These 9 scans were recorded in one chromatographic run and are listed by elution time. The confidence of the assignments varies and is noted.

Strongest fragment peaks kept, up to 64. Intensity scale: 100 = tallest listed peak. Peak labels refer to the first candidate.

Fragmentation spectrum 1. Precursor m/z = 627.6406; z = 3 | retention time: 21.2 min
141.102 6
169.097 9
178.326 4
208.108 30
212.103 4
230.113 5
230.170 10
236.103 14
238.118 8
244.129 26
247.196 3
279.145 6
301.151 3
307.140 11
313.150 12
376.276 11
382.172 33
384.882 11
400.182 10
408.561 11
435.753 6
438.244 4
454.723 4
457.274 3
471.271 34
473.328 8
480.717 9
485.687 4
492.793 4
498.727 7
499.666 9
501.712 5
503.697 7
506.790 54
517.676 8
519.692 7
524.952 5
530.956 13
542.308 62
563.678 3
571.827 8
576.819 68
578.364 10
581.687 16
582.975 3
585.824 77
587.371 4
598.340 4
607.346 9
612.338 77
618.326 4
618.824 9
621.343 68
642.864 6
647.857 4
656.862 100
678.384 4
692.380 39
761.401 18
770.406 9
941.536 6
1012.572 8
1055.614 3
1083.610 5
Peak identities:
244.129  y3 +PAG
435.753  b7^2
941.536  b8 +A
471.271  b8^2
1012.572  b9 +A
506.790  b9^2
1083.610  b10 +A
542.308  b10^2
585.824  b11^2 +S
621.343  b12^2 +A
656.862  b13^2 +A
692.380  b14^2 +A
313.150  y4-H3PO4
400.182  y5-H3PO4
576.819  b11-H2O^2
612.338  b12-H2O^2
647.857  b13-H2O^2
770.406  b16-H3PO4^2
1055.614  a10
141.102  int. PA-CO
169.097  int. PA
212.103  int. AAS-H2O
230.113  int. AAS
301.151  int. SAAA
230.170  intact tag
Assignment: [+229.1629]-RPAASSAAAASAAASS[+79.9663]PAG - good / [+229.1629]-RPAASSAAAASAAAS[+79.9663]SPAG - speculative

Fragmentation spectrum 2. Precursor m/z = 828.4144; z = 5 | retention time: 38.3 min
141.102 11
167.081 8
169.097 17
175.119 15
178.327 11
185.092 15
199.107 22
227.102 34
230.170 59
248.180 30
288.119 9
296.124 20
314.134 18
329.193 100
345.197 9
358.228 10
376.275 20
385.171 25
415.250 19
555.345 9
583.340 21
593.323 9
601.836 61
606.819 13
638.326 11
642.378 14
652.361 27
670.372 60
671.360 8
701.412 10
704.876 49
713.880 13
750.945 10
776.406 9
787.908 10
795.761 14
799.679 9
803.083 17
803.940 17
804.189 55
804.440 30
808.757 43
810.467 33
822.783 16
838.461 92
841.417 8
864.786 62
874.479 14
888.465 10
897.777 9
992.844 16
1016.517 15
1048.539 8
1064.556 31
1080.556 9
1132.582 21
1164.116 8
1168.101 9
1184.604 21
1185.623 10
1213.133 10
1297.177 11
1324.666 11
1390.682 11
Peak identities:
175.119  y1 +R
329.193  y3 +GP
638.326  y6 +PPD
601.836  y11^2
841.417  y23^3
358.228  b1 +[+229.1629]-Q
415.250  b2 +G
583.340  b4 +PA
670.372  b5 +S
838.461  b7 +PA
1064.556  b9 +PE
593.323  y11-NH3^2
704.876  y13-H3PO4^2
652.361  b5-H2O
555.345  a4
642.378  a5
810.467  a7
296.124  int. EPS-H2O
314.134  int. EPS
230.170  intact tag
Assignment: [+229.1629]-QGPASPAPEPSQAPAPPSPTRPAPDHS[+79.9663]PPLTRPPDGPR as its M+1 isotope - tentative / [+229.1629]-QGPASPAPEPSQAPAPPS[+79.9663]PTRPAPDHSPPLTRPPDGPR as its M+1 isotope - speculative / [+229.1629]-QGPASPAPEPS[+79.9663]QAPAPPSPTRPAPDHSPPLTRPPDGPR as its M+1 isotope - speculative

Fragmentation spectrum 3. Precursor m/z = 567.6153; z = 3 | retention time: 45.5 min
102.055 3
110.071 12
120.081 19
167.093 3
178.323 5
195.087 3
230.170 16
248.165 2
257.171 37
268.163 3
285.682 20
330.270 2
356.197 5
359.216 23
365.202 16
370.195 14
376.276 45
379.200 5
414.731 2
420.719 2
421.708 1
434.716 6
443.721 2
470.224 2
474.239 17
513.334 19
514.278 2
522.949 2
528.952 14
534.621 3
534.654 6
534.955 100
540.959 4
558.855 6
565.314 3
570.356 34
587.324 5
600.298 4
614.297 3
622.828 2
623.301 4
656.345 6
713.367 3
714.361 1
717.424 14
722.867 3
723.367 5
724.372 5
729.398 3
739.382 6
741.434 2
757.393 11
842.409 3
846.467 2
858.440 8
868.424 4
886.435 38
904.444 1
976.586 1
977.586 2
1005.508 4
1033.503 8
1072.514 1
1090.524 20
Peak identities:
376.276  y1 +K[+229.1629]
513.334  y2 +H
257.171  y2^2
570.356  y3 +G
285.682  y3^2
717.424  y4 +F
846.467  y5 +E
614.297  y8^2 +IS[+79.9663]T
359.216  b1 +[+229.1629]-E
474.239  b2 +D
587.324  b3 +I
414.731  y5-H2O^2
565.314  y8-H3PO4^2
622.828  y9-H3PO4^2
656.345  b4-H3PO4
757.393  b5-H3PO4
886.435  b6-H3PO4
1033.503  b7-H3PO4
1090.524  b8-H3PO4
534.955  parent-H3PO4^3
167.093  int. GH-CO
195.087  int. GH
102.055  imm. E
110.071  imm. H
120.081  imm. F
230.170  intact tag
Assignment: [+229.1629]-EDIS[+79.9663]TEFGHK[+229.1629] - fair / [+229.1629]-EDIST[+79.9663]EFGHK[+229.1629] - speculative

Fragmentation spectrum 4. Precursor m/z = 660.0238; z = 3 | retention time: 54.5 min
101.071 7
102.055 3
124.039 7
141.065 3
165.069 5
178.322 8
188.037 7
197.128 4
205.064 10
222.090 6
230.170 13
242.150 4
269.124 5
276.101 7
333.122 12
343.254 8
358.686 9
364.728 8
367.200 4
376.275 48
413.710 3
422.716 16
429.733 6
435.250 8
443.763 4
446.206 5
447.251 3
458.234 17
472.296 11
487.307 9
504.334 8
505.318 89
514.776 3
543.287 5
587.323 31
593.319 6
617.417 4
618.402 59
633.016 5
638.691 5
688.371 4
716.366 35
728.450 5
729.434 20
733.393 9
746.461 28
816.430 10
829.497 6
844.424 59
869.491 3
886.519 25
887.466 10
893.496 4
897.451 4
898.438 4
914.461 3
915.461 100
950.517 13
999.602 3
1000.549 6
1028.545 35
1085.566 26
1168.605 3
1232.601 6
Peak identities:
376.275  y1 +K[+229.1629]
505.318  y2 +Q[+0.9840]
618.402  y3 +L
746.461  y4 +Q
893.496  y5 +M[+15.9949]
447.251  y5^2
950.517  y6 +G
343.254  b1 +[+229.1629]-I
472.296  b2 +E
587.323  b3 +D
716.366  b4 +E
844.424  b5 +Q
915.461  b6 +A
1028.545  b7 +L
1085.566  b8 +G
1232.601  b9 +M[+15.9949]
487.307  y2-H2O
728.450  y4-H2O
729.434  y4-NH3
829.497  y5-CH4SO
886.519  y6-CH4SO
999.602  y7-CH4SO
897.451  b6-H2O
898.438  b6-NH3
1168.605  b9-CH4SO
688.371  a4
816.430  a5
887.466  a6
1000.549  a7
638.691  parent-CH4SO^3
205.064  int. GM[+15.9949]
242.150  int. QL
276.101  int. M[+15.9949]Q
333.122  int. GM[+15.9949]Q
446.206  int. LGM[+15.9949]Q
101.071  imm. Q
102.055  imm. E
230.170  intact tag
Assignment: [+229.1629]-IEDEQALGM[+15.9949]QLQ[+0.9840]K[+229.1629] - firm

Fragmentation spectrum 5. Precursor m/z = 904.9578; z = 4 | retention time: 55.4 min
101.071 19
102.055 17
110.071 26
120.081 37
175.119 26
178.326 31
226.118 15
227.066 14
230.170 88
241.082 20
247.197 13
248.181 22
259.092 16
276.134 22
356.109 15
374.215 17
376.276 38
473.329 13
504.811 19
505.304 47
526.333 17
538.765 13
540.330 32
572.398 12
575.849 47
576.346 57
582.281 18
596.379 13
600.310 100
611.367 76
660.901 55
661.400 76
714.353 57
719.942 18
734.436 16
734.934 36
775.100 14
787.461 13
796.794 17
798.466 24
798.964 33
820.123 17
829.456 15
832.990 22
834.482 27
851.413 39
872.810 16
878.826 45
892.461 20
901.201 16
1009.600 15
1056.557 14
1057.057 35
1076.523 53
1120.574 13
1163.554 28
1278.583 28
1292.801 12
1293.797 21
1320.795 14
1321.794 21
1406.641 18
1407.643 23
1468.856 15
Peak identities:
175.119  y1 +R
374.215  y3 +QA
600.310  y5 +PE
714.353  y6 +N
851.413  y7 +H
1076.523  y9 +PQ
538.765  y9^2
1163.554  y10 +S
582.281  y10^2
1278.583  y11 +D
1406.641  y12 +Q
504.811  b7^2
540.330  b8^2 +A
575.849  b9^2 +A
611.367  b10^2 +A
1320.795  b11 +V
660.901  b11^2
734.436  b12^2 +F
798.964  b13^2 +Q[+0.9840]
834.482  b14^2 +A
1056.557  b18^2
1292.801  a11
226.118  int. PQ
101.071  imm. Q
102.055  imm. E
110.071  imm. H
120.081  imm. F
230.170  intact tag
576.346  b9^2 13C
661.400  b11^2 13C
1057.057  b18^2 13C
1321.794  b11 13C
1407.643  y12 13C
Assignment: [+229.1629]-RLLGPQNAAAVFQ[+0.9840]AQNSDVQDSPQHNPEQAR - speculative / [+229.1629]-RLLGPQNAAAVFQAQNSDVQDSPQHNPEQAR as its M+1 isotope - speculative / [+229.1629]-RLLGPQNAAAVFQAQ[+0.9840]NSDVQDSPQHNPEQAR - speculative / [+229.1629]-RLLGPQNAAAVFQAQN[+0.9840]SDVQDSPQHNPEQAR - speculative

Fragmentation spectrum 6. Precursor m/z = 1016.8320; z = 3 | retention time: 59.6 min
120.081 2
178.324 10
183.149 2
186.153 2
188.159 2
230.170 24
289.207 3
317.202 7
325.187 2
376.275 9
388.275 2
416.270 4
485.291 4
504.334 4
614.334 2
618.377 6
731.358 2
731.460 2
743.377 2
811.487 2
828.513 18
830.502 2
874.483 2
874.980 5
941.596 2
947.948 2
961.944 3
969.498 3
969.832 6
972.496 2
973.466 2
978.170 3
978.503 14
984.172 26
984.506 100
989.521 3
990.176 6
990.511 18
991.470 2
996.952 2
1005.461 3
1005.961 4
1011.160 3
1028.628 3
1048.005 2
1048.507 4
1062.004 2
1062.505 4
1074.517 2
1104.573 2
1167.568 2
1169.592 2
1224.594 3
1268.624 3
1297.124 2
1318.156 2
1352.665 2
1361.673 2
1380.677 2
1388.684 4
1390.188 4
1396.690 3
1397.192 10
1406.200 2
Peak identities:
376.275  y1 +K[+229.1629]
504.334  y2 +Q
618.377  y3 +N
731.460  y4 +L
828.513  y5 +P
941.596  y6 +L
1028.628  y7 +S
317.202  b1 +[+229.1629]-S
416.270  b2 +V
991.470  b7
811.487  y5-NH3
485.291  b3-H2O
614.334  b4-H2O
743.377  b5-H2O
973.466  b7-H2O
1074.517  b8-H2O
289.207  a1
388.275  a2
325.187  int. PLN
120.081  imm. F
230.170  intact tag
Assignment: [+229.1629]-SVSQ[+0.9840]ETETERET[+79.9663]GFQSLPLNQK[+229.1629] as its M+1 isotope - good

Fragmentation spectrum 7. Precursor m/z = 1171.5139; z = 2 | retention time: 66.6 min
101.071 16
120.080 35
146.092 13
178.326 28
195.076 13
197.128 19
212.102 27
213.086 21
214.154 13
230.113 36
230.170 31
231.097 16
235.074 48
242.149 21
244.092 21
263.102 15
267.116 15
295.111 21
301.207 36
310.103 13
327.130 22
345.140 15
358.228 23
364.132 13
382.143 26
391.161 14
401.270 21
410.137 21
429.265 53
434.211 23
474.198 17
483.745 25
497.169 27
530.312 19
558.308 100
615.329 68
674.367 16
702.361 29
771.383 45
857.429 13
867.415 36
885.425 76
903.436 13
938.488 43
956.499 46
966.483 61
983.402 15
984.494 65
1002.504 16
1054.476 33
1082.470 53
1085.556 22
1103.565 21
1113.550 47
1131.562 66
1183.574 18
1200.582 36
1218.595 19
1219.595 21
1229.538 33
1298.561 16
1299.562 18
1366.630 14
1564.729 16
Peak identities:
301.207  b1 +[+229.1629]-A
358.228  b2 +G
429.265  b3 +A
558.308  b4 +E
615.329  b5 +G
702.361  b6 +S
983.402  b8 +S[+79.9663]N
1082.470  b9 +V
1229.538  b10 +F
242.149  y2-H2O
771.383  b7-H3PO4
885.425  b8-H3PO4
984.494  b9-H3PO4
1131.562  b10-H3PO4
1218.595  b11-H3PO4
1298.561  b11-H2O
401.270  a3
530.312  a4
674.367  a6
1054.476  a9
212.102  int. QT-H2O
230.113  int. QT
235.074  int. SM[+15.9949]
244.092  int. DQ
263.102  int. FD
267.116  int. M[+15.9949]F-CO
295.111  int. M[+15.9949]F
327.130  int. DQT-H2O
345.140  int. DQT
364.132  int. FSM[+15.9949]-H2O
382.143  int. FSM[+15.9949]
391.161  int. FDQ
410.137  int. M[+15.9949]FD
497.169  int. SM[+15.9949]FD
101.071  imm. Q
120.080  imm. F
230.170  intact tag
1219.595  b11-H3PO4 13C
1299.562  b11-H2O 13C
Assignment: [+229.1629]-AGAEGSS[+79.9663]NVFSM[+15.9949]FDQTQIQ - good

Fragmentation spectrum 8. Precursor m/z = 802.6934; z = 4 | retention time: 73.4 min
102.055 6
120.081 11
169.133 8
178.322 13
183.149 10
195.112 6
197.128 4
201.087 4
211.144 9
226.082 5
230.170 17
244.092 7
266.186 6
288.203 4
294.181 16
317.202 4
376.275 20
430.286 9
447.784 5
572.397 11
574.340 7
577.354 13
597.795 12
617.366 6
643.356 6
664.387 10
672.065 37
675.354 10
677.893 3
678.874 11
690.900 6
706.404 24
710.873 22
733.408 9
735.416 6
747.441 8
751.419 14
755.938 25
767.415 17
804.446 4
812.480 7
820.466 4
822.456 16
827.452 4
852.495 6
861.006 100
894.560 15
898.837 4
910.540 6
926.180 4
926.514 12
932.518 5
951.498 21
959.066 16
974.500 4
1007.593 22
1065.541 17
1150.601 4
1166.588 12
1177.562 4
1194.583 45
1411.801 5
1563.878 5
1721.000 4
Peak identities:
376.275  y1 +K[+229.1629]
572.397  y3 +PV
894.560  y6 +PPQ
447.784  y6^2
677.893  y9^2 +NW[+3.9949]R
1411.801  y10 +G
706.404  y10^2
755.938  y11^2 +V
812.480  y12^2 +L
1721.000  y13 +P
861.006  y13^2
574.340  y13^3
910.540  y14^2 +V
959.066  y15^2 +P
1007.593  y16^2 +P
672.065  y16^3
317.202  b1 +[+229.1629]-S
430.286  b2 +L
577.354  b3 +F
664.387  b4 +S
751.419  b5 +S
822.456  b6 +A
951.498  b7 +E
1065.541  b8 +N
1194.583  b9 +E
852.495  y13-NH3^2
733.408  b5-H2O
804.446  b6-H2O
1177.562  b9-NH3
1166.588  a9
169.133  int. PV-CO
183.149  int. PL-CO
195.112  int. PP
197.128  int. PV
201.087  int. AE
211.144  int. PL
226.082  int. EN-H2O
244.092  int. EN
294.181  int. PPV
102.055  imm. E
120.081  imm. F
230.170  intact tag
Assignment: [+229.1629]-SLFSSAENEPPVPLVGNW[+3.9949]RPPQPVK[+229.1629] - good

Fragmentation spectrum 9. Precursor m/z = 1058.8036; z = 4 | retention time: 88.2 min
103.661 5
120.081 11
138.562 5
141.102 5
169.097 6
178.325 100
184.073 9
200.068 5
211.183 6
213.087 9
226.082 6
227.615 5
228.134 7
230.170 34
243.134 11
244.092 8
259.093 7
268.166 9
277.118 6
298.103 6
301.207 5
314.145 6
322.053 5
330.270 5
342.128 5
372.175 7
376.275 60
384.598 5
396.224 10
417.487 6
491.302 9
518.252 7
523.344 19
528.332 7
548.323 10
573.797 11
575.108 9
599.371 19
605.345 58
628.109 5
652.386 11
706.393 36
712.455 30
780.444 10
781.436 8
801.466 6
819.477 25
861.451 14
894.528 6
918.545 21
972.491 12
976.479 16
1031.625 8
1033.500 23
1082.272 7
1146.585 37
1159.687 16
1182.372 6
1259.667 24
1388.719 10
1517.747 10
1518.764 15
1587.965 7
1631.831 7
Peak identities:
376.275  y1 +K[+229.1629]
491.302  y2 +D
548.323  y3 +G
605.345  y4 +G
706.393  y5 +T
819.477  y6 +L
918.545  y7 +V
1031.625  y8 +I
1159.687  y10 +GA
301.207  b1 +[+229.1629]-A
528.332  b3 +LN
599.371  b4 +A
712.455  b5 +L
861.451  b6 +C[+45.9877]
976.479  b7 +N[+0.9840]
1033.500  b8 +G
1146.585  b9 +L
1259.667  b10 +I
1388.719  b11 +E
1517.747  b12 +E
801.466  y6-H2O
141.102  int. PA-CO
169.097  int. PA
213.087  int. DP
228.134  int. LN
243.134  int. IE
244.092  int. QD
259.093  int. EE
268.166  int. PAV
277.118  int. FE
314.145  int. NQA
322.053  int. C[+45.9877]N[+0.9840]G
372.175  int. IEE
396.224  int. PAVGA
120.081  imm. F
230.170  intact tag
Assignment: [+229.1629]-ALNALC[+45.9877]N[+0.9840]GLIEELNQALETFEQDPAVGAIVLTGGDK[+229.1629] - firm

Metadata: The sample is from Mus musculus. Experimental condition: strain: C57BL/6J; material: quadriceps muscle; extract: TiO2 phosphopeptide enrichment (acetyl-lysine flow-through); sex: female; mixed groups: young, aged, aged + Corylin, pooled reference. The protease used was trypsin. For these measurements the instrument was Orbitrap Fusion Lumos.